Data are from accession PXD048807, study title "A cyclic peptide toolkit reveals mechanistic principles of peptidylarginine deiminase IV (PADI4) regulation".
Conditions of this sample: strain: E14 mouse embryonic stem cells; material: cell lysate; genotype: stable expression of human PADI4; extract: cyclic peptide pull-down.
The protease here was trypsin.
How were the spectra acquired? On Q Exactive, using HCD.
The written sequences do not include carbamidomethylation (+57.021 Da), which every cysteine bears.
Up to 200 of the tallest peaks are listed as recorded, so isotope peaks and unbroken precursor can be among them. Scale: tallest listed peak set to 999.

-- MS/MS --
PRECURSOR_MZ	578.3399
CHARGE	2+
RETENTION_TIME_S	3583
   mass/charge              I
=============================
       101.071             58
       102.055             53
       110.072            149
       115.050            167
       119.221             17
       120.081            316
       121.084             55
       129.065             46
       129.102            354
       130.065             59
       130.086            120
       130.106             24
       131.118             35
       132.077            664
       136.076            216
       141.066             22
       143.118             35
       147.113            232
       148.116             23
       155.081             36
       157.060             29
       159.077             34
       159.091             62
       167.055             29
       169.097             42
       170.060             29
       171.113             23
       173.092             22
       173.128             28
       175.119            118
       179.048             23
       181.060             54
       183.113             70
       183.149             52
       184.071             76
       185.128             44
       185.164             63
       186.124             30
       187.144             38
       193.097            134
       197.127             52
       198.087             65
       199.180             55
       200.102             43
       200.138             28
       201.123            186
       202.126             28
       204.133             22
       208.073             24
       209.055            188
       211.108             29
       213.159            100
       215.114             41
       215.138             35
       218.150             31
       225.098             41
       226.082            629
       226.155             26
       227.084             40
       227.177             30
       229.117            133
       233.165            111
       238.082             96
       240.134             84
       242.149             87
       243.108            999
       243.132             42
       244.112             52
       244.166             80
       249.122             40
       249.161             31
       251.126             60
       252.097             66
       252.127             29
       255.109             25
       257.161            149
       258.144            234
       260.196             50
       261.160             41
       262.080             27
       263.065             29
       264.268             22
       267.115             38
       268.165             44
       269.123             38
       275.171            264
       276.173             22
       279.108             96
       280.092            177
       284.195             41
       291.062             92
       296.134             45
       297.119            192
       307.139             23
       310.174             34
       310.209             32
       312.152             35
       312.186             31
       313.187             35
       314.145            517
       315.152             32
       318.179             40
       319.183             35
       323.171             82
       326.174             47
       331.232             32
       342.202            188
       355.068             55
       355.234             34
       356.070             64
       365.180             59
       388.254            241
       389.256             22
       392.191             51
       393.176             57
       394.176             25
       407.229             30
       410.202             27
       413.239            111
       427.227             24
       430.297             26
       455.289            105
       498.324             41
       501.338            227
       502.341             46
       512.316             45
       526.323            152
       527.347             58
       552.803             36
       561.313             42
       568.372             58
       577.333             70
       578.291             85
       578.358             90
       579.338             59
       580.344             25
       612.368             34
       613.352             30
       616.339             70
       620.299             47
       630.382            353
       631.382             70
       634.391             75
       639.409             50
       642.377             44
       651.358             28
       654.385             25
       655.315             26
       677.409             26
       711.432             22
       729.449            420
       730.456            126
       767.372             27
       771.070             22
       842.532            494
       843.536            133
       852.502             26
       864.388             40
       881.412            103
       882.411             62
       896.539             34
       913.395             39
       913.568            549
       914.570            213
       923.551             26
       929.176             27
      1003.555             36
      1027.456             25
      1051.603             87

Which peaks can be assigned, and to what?
243.108	b2+
226.082	b2-NH3+
913.568	y8+
314.145	b3+
842.532	y7+
729.449	y6+
129.102	y1-H2O+
630.382	y5+
275.171	y2+
388.254	y3+
258.144	y2-NH3+
147.113	y1+
501.338	y4+
914.570	y8+ M+1
297.119	b3-NH3+
342.202	int(LVE)
201.123	int(VE-CO)
257.161	y2-H2O+
843.536	y7+ M+1
229.117	int(VE)
730.456	y6+ M+1
130.086	y1-NH3+
413.239	int(ALVE)
213.159	int(LV)
242.149	int(LQ)
631.382	y5+ M+1
185.164	int(LV-CO)
101.071	imm Q
199.180	int(LL-CO)
102.055	imm E
244.112	b2+ M+1
502.341	y4+ M+1
296.134	b3-H2O+
512.316	y9-H2O++
185.128	int(AL)
200.102	int(QA)
243.132	int(EL)
284.195	int(ALV)
225.098	b2-H2O+
215.114	a2+
227.084	b2-NH3+ M+1
313.187	int(QAL)
215.138	int(EL-CO)
896.539	y8-NH3+
612.368	y5-H2O+
355.234	int(LLQ)
613.352	y5-NH3+
227.177	int(LL)
211.108	int(VE-H2O)
202.126	int(VE-CO) M+1
410.202	b4-NH3+
427.227	b4+
130.106	y1-H2O+ M+1
148.116	y1+ M+1
389.256	y3+ M+1
711.432	y6-H2O+
276.173	y2+ M+1

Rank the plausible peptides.
1) NQALVELLQK: 0.99

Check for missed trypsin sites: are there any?
Zero.

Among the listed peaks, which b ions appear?
b2, b3 and b4.